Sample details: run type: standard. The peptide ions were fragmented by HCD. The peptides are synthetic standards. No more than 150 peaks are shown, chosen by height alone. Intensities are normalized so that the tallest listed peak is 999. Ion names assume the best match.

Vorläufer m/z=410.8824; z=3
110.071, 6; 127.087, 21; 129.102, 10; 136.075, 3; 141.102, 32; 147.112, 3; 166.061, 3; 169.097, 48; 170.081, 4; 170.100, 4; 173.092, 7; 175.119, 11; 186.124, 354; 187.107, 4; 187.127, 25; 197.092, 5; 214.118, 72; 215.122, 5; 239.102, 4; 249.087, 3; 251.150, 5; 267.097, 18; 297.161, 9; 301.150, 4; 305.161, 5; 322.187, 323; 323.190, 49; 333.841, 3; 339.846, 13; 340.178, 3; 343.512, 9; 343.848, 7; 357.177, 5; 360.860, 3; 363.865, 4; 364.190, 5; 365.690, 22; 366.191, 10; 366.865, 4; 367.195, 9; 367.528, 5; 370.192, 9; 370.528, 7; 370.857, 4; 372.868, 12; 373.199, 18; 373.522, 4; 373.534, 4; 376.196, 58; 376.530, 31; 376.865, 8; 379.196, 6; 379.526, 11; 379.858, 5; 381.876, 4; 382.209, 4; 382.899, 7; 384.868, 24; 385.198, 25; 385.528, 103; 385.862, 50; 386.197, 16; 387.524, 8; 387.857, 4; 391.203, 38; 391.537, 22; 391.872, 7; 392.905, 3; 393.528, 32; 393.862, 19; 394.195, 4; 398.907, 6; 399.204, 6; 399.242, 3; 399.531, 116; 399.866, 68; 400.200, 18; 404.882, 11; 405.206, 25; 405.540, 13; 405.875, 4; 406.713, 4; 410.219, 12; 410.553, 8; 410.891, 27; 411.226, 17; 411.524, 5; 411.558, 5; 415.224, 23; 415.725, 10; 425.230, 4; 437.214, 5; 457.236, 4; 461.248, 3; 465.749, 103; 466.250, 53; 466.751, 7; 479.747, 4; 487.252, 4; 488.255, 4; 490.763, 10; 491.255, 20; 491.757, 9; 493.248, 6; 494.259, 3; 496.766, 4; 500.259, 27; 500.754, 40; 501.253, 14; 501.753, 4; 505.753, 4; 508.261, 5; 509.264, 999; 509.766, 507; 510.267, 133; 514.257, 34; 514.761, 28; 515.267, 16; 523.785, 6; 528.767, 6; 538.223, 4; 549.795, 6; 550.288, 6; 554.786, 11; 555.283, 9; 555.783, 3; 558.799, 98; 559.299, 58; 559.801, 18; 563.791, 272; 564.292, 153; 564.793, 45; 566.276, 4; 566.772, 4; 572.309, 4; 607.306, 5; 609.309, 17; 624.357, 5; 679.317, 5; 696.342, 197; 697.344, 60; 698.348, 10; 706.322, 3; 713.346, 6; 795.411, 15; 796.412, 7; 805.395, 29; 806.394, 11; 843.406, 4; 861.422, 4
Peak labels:
Imm-H 110.071
VS-H2O internal 169.097
VS-H2O internal+i 170.100
y1 175.119
a2 186.124
VS internal 187.107
a2+i 187.127
b2-NH3 197.092
b2 214.118
b2+i 215.122
y4^2 297.161
b3 301.150
y2-NH3 305.161
y2 322.187
y2+i 323.190
y8^3 339.846
y8^3+i 340.178
y5-NH3^2 357.177
y5^2 365.690
y5^2+i 366.191
y9^3 372.868
precursor-H2O^3 404.882
precursor-NH3^3 405.206
precursor-NH3^3+i 405.540
precursor-NH3^3+2i 405.875
y6-NH3^2 406.713
y6^2 415.224
y6^2+i 415.725
y3 437.214
y7-NH3^2 457.236
y7^2 465.749
y7^2+i 466.250
y7^2+2i 466.751
y8-H2O^2 500.259
y8-NH3^2 500.754
y8-NH3^2+i 501.253
y8-NH3^2+2i 501.753
VHRD internal 508.261
y8^2 509.264
y8^2+i 509.766
y8^2+2i 510.267
b9^2 528.767
y9-H2O^2 549.795
y9-NH3^2 550.288
y9^2 558.799
y9^2+i 559.299
y9^2+2i 559.801
y5-NH3 713.346
Putative peptide: NVSTVHRDFR - high, 99%
Mods: none
Chemical formula: C52H83N19O16
Precursor mass error: -0.9 ppm
Residues whose order the peaks leave open: none